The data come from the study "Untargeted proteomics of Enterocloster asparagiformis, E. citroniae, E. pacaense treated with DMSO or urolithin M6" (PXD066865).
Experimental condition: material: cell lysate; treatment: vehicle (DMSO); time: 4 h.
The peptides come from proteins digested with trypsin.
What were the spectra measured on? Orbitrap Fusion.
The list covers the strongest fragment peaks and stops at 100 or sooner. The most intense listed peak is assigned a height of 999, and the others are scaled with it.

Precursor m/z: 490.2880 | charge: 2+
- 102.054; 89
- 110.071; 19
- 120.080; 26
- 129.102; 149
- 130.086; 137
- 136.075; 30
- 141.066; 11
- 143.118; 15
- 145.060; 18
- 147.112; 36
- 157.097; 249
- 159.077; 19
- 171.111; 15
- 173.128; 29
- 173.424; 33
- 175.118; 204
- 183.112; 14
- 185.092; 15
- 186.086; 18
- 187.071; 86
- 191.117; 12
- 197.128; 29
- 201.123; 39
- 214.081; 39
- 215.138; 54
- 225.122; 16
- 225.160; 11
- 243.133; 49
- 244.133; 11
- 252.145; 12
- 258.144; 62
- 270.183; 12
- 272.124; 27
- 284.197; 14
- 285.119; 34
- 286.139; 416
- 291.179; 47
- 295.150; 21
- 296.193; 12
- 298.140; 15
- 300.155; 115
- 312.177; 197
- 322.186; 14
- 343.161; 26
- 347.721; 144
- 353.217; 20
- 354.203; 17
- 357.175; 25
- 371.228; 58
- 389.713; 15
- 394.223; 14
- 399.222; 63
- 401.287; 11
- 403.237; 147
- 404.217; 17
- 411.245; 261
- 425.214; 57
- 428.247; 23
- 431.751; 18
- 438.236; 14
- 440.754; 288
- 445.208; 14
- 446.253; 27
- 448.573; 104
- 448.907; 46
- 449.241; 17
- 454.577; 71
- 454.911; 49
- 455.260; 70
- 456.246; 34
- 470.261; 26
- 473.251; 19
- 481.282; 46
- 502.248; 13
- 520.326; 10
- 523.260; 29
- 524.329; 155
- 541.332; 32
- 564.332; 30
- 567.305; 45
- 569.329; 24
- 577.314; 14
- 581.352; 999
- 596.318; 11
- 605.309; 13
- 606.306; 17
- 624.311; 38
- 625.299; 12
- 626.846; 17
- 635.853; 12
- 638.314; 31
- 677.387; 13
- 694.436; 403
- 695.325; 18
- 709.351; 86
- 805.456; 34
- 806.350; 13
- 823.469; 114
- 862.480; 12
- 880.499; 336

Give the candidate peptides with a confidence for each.
#1 VGELGLVHR - confident

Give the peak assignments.
175.12	y1
312.18	y2
411.25	y3
524.33	y4
581.35	y5
291.18	y5 2+
694.44	y6
347.72	y6 2+
823.47	y7
880.50	y8
440.75	y8 2+
157.10	b2
286.14	b3
399.22	b4
456.25	b5
569.33	b6
805.46	b8
295.15	y2-NH3
394.22	y3-NH3
862.48	y8-H2O
431.75	y8-H2O 2+
438.24	b5-H2O
129.10	a2
258.14	a3
371.23	a4
428.25	a5
541.33	a6
481.28	precursor-H2O 2+
143.12	int LG-CO
159.08	int GE-CO
171.11	int LG
187.07	int GE
215.14	int EL-CO
225.12	int EL-H2O
243.13	int EL
270.18	int GLV
284.20	int LGL
300.16	int GEL
357.18	int GELG
102.05	Imm-E
110.07	Imm-H

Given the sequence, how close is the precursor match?
m/z calculated: 490.2878. Resulting error: +0.4 ppm.

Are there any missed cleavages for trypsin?
None present.

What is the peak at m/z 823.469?
The identity of the m/z 823.469 peak is y7: the last 7 residues (ELGLVHR), charge 1+.

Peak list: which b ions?
b2, b3, b4, b5, b6 and b8.